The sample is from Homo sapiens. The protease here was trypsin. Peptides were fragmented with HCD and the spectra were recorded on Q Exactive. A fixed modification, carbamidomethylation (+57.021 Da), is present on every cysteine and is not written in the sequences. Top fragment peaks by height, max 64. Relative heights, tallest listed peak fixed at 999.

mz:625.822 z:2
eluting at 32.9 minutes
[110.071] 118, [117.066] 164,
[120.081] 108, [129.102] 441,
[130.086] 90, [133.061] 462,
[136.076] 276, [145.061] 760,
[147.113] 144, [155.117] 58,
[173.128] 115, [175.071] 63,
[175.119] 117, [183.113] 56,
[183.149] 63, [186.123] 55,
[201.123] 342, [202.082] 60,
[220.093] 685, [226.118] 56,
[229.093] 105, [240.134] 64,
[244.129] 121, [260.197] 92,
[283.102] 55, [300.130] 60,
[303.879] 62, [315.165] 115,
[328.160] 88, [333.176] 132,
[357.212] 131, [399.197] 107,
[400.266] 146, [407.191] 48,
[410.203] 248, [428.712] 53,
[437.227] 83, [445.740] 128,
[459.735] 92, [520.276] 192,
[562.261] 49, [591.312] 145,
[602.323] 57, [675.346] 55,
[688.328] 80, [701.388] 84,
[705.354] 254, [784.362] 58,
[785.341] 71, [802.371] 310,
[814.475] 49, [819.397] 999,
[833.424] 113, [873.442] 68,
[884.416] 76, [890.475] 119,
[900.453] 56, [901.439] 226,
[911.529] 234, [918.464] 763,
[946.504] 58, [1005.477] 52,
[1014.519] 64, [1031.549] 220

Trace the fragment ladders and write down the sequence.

The precursor appears at m/z 625.822 with charge 2+; its neutral mass is 1249.629 Da.

Beginning at water plus a proton (19.018), read the y ions from the C-terminus:
y 133.061: +114.043 = possibly N, or G + G
y 220.093: +87.032 = S
y 333.176: +113.083 = L/I
Final y -> MH+: 917.46 = an unresolved gap

b ladder, starting at 1.007 for a proton, read from the N-terminus:
b2 244.129: +243.122 = a gap that could be D + K, or R + S
b3 357.212: +113.083 = L/I
b4 520.276: +163.064 = Y
b5 591.312: +71.036 = A
b6 705.354: +114.042 = N
b7 819.397: +114.043 = N
b8 918.464: +99.067 = V
b9 1031.549: +113.085 = L/I
Step from the last b ion to MH+ less water: 201.08 = a gap that could be N + S

Together the steps give <gap 243.122>LYANNVLS<gap 114.043>, with each open stretch written as its mass. Any L could be I.

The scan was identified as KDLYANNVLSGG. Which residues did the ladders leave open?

243.122 Da is KD, whose residues add up to 243.122.
114.043 Da is GG, whose residues add up to 114.043.
Total: 1249.630 Da calculated, 1249.629 Da from the precursor.

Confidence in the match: 99%
Ion assignments: 133.061: y2, 220.093: y3, 333.176: y4, 244.129: b2, 357.212: b3, 520.276: b4, 591.312: b5, 705.354: b6, 819.397: b7, 410.203: b7++, 918.464: b8, 459.735: b8++, 1031.549: b9, 202.082: y3-H2O, 315.165: y4-H2O, 226.118: b2-H2O, 688.328: b6-NH3, 802.371: b7-NH3, 900.453: b8-H2O, 901.439: b8-NH3, 1014.519: b9-NH3, 890.475: a8, 117.066: internal SG-CO, 145.061: internal SG, 173.128: internal LS-CO, 183.113: internal LS-H2O, 201.123: internal LS, 229.093: internal NN, 300.130: internal ANN, 328.160: internal NNV, 399.197: internal ANNV, 136.076: imm. Y